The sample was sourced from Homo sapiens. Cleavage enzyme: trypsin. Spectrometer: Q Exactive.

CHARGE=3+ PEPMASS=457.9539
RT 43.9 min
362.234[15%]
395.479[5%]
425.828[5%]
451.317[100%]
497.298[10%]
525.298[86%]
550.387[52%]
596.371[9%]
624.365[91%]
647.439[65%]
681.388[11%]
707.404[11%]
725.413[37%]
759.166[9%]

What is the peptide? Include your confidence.
* [TMTpro]-GYVTPVK[TMTpro]: confident

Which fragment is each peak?
b1 at 362.234, y1 at 451.317, a2 at 497.298, b2 at 525.298, y2 at 550.387, a3 at 596.371, b3 at 624.365, y3 at 647.439, b4-H2O at 707.404, b4 at 725.413

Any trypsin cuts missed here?
Zero missed sites.

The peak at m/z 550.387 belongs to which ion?
The m/z 550.387 peak is y2, meaning the last 2 residues (VK), charge 1+.

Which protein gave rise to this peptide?
Cathepsin K (CTSK, P43235), residues 125 to 131 (not unique: other genes encoding it, 3).